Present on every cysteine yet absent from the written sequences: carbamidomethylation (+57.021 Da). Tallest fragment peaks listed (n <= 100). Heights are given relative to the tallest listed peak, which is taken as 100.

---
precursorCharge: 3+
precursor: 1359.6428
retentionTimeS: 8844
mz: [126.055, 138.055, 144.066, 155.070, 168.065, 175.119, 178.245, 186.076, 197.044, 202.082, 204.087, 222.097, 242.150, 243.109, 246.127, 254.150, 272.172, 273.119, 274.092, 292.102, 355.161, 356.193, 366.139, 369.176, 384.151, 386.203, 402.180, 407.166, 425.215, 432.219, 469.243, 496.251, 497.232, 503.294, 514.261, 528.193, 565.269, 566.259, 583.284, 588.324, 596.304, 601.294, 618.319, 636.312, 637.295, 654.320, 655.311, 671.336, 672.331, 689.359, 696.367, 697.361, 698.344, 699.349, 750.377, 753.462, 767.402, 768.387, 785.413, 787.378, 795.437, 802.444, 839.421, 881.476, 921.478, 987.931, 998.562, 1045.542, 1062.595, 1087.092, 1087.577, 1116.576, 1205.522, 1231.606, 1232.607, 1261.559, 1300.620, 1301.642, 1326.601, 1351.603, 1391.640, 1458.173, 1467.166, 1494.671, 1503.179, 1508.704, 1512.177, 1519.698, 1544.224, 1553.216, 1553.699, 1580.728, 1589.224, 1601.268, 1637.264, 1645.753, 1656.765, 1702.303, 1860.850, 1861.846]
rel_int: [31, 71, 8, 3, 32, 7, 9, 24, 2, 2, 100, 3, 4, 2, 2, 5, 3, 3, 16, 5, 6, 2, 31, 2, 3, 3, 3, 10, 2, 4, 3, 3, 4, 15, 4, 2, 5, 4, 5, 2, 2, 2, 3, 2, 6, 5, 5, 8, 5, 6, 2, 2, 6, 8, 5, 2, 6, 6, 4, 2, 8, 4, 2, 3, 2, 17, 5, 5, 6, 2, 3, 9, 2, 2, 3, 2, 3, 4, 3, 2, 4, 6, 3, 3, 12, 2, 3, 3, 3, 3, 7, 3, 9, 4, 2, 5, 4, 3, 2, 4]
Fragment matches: 175.119: y1 +R, 503.294: y4 +QTV, 618.319: y5 +D, 689.359: y6 +A, 802.444: y7 +L, 1045.542: y9 +GW, 1116.576: y10 +A, 1231.606: y11 +D, 1391.640: y12 +C, 1519.698: y13 +Q, 1656.765: y14 +H, 1860.850: y16 +GF, 1205.522: y21(2+), 1503.179: y26(2+), 1553.699: y27(2+) +T, 1589.224: y28(2+) +A, 1645.753: y29(2+) +I, 1702.303: y30(2+) +I, 402.180: b3 +CLQ, 787.378: b7, 601.294: y5-17, 672.331: y6-17, 785.413: y7-17, 1494.671: y26-17(2+), 1637.264: y29-17(2+), 246.127: a2, 1861.846: y16 13C
Matches:
1) CLQNSAIIATPEQLQAAYEDGFHQCDAGWLADQTVR [90%]
Share of listed intensity explained: 18%
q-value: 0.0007
Source protein: Aggrecan core protein (ACAN, P16112)
Residues the ladder does not order: C1-Q3, N4-A6, P11-Q15, A16-D20, G21-F22, G28-W29, Q33-V35

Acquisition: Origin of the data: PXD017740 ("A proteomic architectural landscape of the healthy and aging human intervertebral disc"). The sample under study is from Homo sapiens. The sample: material: intervertebral disc; extract: 4M guanidine hydrochloride extract, tryptic peptides; fraction: high pH reversed-phase fraction 2. Protein digestion was performed with trypsin. Precursors were fragmented using HCD; instrument: Orbitrap Fusion Lumos.